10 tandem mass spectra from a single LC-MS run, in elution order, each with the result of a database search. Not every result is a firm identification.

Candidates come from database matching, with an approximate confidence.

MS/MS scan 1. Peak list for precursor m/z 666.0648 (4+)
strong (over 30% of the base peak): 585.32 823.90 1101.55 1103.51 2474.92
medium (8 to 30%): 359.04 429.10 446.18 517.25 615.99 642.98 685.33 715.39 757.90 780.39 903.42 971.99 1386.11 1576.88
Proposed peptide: DSPGYQAPAQSDQSKPQYQPQQGR, probability 60%
Peak annotations:
m/z 585.32: y5
m/z 1101.55: y9
m/z 780.39: y13²⁺
m/z 823.90: y14²⁺
m/z 971.99: y17²⁺
m/z 517.25: internal PQYQ

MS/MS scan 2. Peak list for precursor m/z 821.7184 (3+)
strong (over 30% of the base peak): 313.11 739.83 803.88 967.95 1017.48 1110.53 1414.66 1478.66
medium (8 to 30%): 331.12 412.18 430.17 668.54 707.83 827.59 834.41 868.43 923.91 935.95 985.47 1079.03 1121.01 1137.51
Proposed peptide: DQSVVAQEKPPM[Oxidation]SSESSSSVPDR, probability 90%
Molecular formula: C99H163N29O42S; Precursor mass error: +4.2 ppm; Share of listed intensity explained: 83%; Bonds covered: 7 of 22
Peak annotations:
m/z 834.41: y8
m/z 1137.51: y11
m/z 1478.66: y14
m/z 739.83: y14²⁺
m/z 803.88: y15²⁺
m/z 967.95: y18²⁺
m/z 1017.48: y19²⁺
m/z 1110.53: y21²⁺
m/z 1414.66: y14-CH4SO
m/z 707.83: y14-CH4SO²⁺
m/z 923.91: y17-NH3²⁺
m/z 935.95: y18-CH4SO²⁺
m/z 412.18: b4-H2O

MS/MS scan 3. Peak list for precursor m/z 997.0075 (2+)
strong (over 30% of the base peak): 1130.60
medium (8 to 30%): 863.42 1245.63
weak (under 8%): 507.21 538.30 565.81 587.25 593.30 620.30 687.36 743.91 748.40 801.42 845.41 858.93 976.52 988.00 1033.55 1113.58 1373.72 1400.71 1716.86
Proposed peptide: YIDDLKDPGPTGKPYSAR, probability 99%
Molecular formula: C89H137N23O29; Precursor mass error: +2.6 ppm; Share of listed intensity explained: 99%; Bonds covered: 9 of 17
Peak annotations:
m/z 593.30: y5
m/z 976.52: y9
m/z 1033.55: y10
m/z 1130.60: y11
m/z 565.81: y11²⁺
m/z 1245.63: y12
m/z 1373.72: y13
m/z 687.36: y13²⁺
m/z 743.91: y14²⁺
m/z 801.42: y15²⁺
m/z 1716.86: y16
m/z 858.93: y16²⁺
m/z 507.21: b4
m/z 620.30: b5
m/z 748.40: b6
m/z 863.42: b7
m/z 1400.71: b13
m/z 1113.58: y11-NH3
m/z 845.41: b7-H2O
m/z 988.00: prec-H2O²⁺
m/z 538.30: internal PGPTGK

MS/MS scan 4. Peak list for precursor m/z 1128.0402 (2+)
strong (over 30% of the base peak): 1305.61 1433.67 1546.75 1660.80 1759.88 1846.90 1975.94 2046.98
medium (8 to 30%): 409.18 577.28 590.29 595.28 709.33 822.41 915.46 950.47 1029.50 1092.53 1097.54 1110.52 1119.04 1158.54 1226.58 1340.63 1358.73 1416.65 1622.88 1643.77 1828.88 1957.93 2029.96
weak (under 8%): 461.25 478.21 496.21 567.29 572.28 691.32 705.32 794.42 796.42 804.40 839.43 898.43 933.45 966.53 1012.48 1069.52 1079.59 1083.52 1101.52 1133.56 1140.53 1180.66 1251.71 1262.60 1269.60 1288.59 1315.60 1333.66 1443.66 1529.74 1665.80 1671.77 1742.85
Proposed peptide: AHAESVNLQFENPLDENTAR, probability 99%
Molecular formula: C95H147N29O35; Precursor mass error: +2.0 ppm; Share of listed intensity explained: 91%; Bonds covered: 15 of 19
Peak annotations:
m/z 461.25: y4
m/z 590.29: y5
m/z 705.32: y6
m/z 915.46: y8
m/z 1029.50: y9
m/z 1158.54: y10
m/z 1305.61: y11
m/z 1433.67: y12
m/z 1546.75: y13
m/z 1660.80: y14
m/z 1759.88: y15
m/z 1846.90: y16
m/z 1975.94: y17
m/z 2046.98: y18
m/z 1092.53: y19²⁺
m/z 409.18: b4
m/z 496.21: b5
m/z 595.28: b6
m/z 709.33: b7
m/z 822.41: b8
m/z 950.47: b9
m/z 1097.54: b10
m/z 1226.58: b11
m/z 1340.63: b12
m/z 1665.80: b15
m/z 572.28: y5-H2O
m/z 898.43: y8-NH3
m/z 1012.48: y9-NH3
m/z 1140.53: y10-H2O
m/z 1288.59: y11-NH3
m/z 1416.65: y12-NH3
m/z 1529.74: y13-NH3
m/z 1643.77: y14-NH3
m/z 1742.85: y15-NH3
m/z 1828.88: y16-H2O
m/z 1957.93: y17-H2O
m/z 2029.96: y18-NH3
m/z 1083.52: y19-H2O²⁺
m/z 478.21: b5-H2O
m/z 577.28: b6-H2O
m/z 691.32: b7-H2O
m/z 804.40: b8-H2O
m/z 933.45: b9-NH3
m/z 567.29: a6
m/z 794.42: a8
m/z 1119.04: prec-H2O²⁺

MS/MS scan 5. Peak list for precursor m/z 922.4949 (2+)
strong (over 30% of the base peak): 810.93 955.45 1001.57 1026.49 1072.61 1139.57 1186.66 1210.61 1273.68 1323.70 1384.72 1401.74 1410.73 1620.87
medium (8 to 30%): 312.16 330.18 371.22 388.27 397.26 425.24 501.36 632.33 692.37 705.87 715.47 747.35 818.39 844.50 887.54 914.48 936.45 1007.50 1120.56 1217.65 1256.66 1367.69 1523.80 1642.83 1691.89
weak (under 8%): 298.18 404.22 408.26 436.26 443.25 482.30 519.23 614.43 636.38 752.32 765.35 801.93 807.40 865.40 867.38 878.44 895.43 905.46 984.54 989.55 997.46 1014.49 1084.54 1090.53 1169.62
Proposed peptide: LESIQSNANGDTLLQLK, probability 99%
Molecular formula: C78H134N22O29; Precursor mass error: +3.5 ppm; Share of listed intensity explained: 36%; Bonds covered: 8 of 16
Peak annotations:
m/z 614.43: y5
m/z 715.47: y6
m/z 1001.57: y9
m/z 1072.61: y10
m/z 1186.66: y11
m/z 1273.68: y12
m/z 1401.74: y13
m/z 443.25: b4
m/z 1014.49: b10
m/z 984.54: y9-NH3
m/z 1169.62: y11-NH3
m/z 1256.66: y12-NH3
m/z 1384.72: y13-NH3
m/z 692.37: y13-H2O²⁺
m/z 312.16: b3-H2O
m/z 425.24: b4-H2O
m/z 997.46: b10-NH3

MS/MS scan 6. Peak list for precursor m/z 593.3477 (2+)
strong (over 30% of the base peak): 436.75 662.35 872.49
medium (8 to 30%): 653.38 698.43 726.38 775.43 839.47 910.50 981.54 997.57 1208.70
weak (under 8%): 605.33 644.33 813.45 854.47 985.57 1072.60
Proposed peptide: LSLPLGTTLDR, probability 99%
Molecular formula: C52H92N14O17; Precursor mass error: +3.7 ppm; Share of listed intensity explained: 70%; Bonds covered: 6 of 10
Peak annotations:
m/z 605.33: y5
m/z 662.35: y6
m/z 775.43: y7
m/z 872.49: y8
m/z 436.75: y8²⁺
m/z 985.57: y9
m/z 1072.60: y10
m/z 644.33: y6-H2O
m/z 854.47: y8-H2O

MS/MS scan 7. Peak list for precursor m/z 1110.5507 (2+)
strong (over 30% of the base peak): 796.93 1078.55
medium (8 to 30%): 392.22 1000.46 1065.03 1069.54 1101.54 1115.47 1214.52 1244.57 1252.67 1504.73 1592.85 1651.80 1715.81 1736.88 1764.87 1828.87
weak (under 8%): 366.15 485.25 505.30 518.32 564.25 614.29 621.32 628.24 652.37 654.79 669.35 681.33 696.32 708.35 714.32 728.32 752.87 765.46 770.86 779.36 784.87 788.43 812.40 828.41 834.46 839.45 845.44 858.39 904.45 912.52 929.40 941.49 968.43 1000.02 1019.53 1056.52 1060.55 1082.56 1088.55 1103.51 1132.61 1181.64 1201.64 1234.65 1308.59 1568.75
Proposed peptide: M[Oxidation]AFFDPSRPQDFLFISGTK, probability 90%
Molecular formula: C103H150N24O29S; Precursor mass error: +6.6 ppm; Share of listed intensity explained: 65%; Bonds covered: 8 of 18
Peak annotations:
m/z 505.30: y5
m/z 652.37: y6
m/z 765.46: y7
m/z 912.52: y8
m/z 1252.67: y11
m/z 1592.85: y14
m/z 796.93: y14²⁺
m/z 366.15: b3
m/z 628.24: b5
m/z 968.43: b8
m/z 1308.59: b11
m/z 654.79: b11²⁺
m/z 728.32: b12²⁺
m/z 1568.75: b13
m/z 784.87: b13²⁺
m/z 1715.81: b14
m/z 858.39: b14²⁺
m/z 1828.87: b15
m/z 1234.65: y11-H2O
m/z 788.43: y14-NH3²⁺
m/z 845.44: y15-H2O²⁺
m/z 564.25: b5-CH4SO
m/z 1244.57: b11-CH4SO
m/z 1504.73: b13-CH4SO
m/z 1651.80: b14-CH4SO
m/z 1078.55: prec-CH4SO²⁺
m/z 1101.54: prec-H2O²⁺
m/z 681.33: internal PSRPQD

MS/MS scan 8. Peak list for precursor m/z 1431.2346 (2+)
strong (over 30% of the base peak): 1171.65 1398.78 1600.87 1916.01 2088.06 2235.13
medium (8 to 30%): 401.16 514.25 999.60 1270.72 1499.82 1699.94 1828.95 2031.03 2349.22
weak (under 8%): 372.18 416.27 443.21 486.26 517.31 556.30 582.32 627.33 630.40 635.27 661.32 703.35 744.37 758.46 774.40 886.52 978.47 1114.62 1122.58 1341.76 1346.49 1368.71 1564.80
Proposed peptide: AAEEIIFGDSEVTTGAVGDLQQITGLAR, probability 99%
Molecular formula: C123H201N33O45; Precursor mass error: +3.2 ppm; Share of listed intensity explained: 92%; Bonds covered: 21 of 27
Peak annotations:
m/z 416.27: y4
m/z 517.31: y5
m/z 630.40: y6
m/z 758.46: y7
m/z 886.52: y8
m/z 999.60: y9
m/z 1114.62: y10
m/z 1171.65: y11
m/z 1270.72: y12
m/z 1341.76: y13
m/z 1398.78: y14
m/z 1499.82: y15
m/z 1600.87: y16
m/z 1699.94: y17
m/z 1828.95: y18
m/z 1916.01: y19
m/z 2031.03: y20
m/z 2088.06: y21
m/z 2235.13: y22
m/z 401.16: b4
m/z 514.25: b5
m/z 627.33: b6
m/z 774.40: b7
m/z 486.26: a5
m/z 372.18: internal EEI
m/z 443.21: internal AEEI

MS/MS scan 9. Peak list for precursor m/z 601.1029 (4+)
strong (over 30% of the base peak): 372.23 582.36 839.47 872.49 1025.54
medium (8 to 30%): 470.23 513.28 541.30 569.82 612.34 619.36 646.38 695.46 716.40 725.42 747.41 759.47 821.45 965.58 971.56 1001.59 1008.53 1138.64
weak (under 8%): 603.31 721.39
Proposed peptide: TPTQIALNWLVAQGNVIPIPGAK, probability 90%
Molecular formula: C111H181N29O30; Precursor mass error: +12.3 ppm; Share of listed intensity explained: 68%; Bonds covered: 10 of 22
Peak annotations:
m/z 372.23: y4
m/z 582.36: y6
m/z 695.46: y7
m/z 965.58: y10
m/z 541.30: b5
m/z 612.34: b6
m/z 725.42: b7
m/z 839.47: b8
m/z 1025.54: b9
m/z 1138.64: b10
m/z 821.45: b8-H2O
m/z 1008.53: b9-NH3
m/z 513.28: internal NWLV

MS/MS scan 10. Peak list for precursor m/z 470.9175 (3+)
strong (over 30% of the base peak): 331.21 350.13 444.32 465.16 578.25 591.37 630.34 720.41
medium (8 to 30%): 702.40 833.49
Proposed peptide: DYADILEFLVGR, probability 99%
Molecular formula: C65H99N15O20; Precursor mass error: +8.2 ppm; Share of listed intensity explained: 81%; Bonds covered: 6 of 11
Peak annotations:
m/z 331.21: y3
m/z 591.37: y5
m/z 720.41: y6
m/z 833.49: y7
m/z 350.13: b3
m/z 465.16: b4
m/z 578.25: b5
m/z 702.40: y6-H2O

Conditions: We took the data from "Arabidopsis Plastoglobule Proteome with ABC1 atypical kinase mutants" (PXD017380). The specimen is from Arabidopsis thaliana. Experimental condition: strain: Col-0; time: 2.5 weeks growth; medium: soil, 16 hour photoperiod. Protein cleavage by trypsin. The measurements were made on Q Exactive.